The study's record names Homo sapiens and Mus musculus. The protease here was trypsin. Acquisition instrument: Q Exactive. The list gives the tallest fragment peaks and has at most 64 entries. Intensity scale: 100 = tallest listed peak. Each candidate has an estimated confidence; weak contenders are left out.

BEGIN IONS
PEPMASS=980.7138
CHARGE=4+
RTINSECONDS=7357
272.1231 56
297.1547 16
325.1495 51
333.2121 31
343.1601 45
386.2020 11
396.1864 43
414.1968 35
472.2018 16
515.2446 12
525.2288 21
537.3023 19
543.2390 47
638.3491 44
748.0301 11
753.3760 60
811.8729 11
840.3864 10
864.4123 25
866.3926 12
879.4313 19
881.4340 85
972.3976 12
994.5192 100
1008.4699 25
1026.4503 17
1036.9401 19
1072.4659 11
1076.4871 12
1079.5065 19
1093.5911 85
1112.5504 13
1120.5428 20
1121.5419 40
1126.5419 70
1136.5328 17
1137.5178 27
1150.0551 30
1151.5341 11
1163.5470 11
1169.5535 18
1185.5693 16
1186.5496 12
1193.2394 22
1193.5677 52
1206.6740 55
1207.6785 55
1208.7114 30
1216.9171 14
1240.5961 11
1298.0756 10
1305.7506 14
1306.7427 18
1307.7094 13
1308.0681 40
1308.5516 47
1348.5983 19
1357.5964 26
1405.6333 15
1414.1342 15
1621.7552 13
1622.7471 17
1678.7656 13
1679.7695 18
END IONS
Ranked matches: {"EAAAAEPPRENGLDEAGPGDETTGQEVIVIQDTGFSVK with a sodium ion in place of a proton (+21.982 Da); the site is not settled": "good, 90%"}
Protein: Clustered mitochondria protein homolog (CLUH, O75153) | Residues: 14-51 | Species: Homo sapiens
Ion assignments:
mz,ion
333.2121,y3
537.3023,y5
638.3491,y6
753.3760,y7
881.4340,y8
994.5192,y9
1093.5911,y10
1206.6740,y11
1305.7506,y12
1121.5419,y21^2
1150.0551,y22^2
1185.5693,y23^2
1126.5419,y32^3
1169.5535,y33^3
1193.2394,y34^3
1216.9171,y35^3
1240.5961,y36^3
272.1231,b3
343.1601,b4
414.1968,b5
543.2390,b6
1136.5328,b11
1193.5677,b12
1621.7552,b16
1678.7656,b17
1308.0681,b26^2
1357.5964,b27^2
1414.1342,b28^2
864.4123,y8-NH3
1112.5504,y21-H2O^2
325.1495,b4-H2O
396.1864,b5-H2O
525.2288,b6-H2O
1348.5983,b27-H2O^2
1405.6333,b28-NH3^2
386.2020,a5
515.2446,a6
1207.6785,y11 iso1
1306.7427,y12 iso1
1622.7471,b16 iso1
1679.7695,b17 iso1